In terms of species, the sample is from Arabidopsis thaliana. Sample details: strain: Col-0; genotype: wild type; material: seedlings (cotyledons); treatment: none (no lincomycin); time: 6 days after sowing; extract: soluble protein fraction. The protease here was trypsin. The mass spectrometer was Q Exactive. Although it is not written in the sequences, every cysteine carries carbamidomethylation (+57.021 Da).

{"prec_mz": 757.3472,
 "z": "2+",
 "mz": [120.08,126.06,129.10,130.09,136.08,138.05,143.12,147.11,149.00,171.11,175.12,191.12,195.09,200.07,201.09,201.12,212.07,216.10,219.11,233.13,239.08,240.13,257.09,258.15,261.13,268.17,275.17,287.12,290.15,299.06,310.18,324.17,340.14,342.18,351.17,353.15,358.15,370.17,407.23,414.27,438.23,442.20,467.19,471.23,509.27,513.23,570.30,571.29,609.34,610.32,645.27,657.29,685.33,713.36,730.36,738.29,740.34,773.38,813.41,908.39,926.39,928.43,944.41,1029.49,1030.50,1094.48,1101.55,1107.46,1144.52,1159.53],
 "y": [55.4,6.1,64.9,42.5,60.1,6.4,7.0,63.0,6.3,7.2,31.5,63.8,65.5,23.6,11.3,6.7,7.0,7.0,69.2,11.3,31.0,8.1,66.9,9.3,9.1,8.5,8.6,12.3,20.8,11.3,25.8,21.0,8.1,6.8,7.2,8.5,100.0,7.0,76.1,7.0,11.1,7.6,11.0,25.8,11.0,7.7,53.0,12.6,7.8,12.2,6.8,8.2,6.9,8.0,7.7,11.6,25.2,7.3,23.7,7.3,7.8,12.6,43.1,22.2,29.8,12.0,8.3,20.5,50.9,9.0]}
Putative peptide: [Formyl]-NGGIDTDKDYPYK
Estimated confidence: 75%
Observed mass: 1512.680 Da
Annotated peaks:
mz,ion
129.10,y_1-H2O
130.09,y_1-NH3
136.08,immonium Y
143.12,internal GI-CO
147.11,y_1
171.11,internal GI
200.07,b_2
233.13,internal YP-CO
239.08,b_3-H2O
257.09,b_3
261.13,internal YP
310.18,y_2
342.18,a_4
353.15,b_4-NH3
370.17,b_4
407.23,y_3
467.19,b_5-H2O
570.30,y_4
685.33,y_5
813.41,y_6
926.39,b_9-H2O
928.43,y_7
944.41,b_9
1029.49,y_8
1107.46,b_10
1144.52,y_9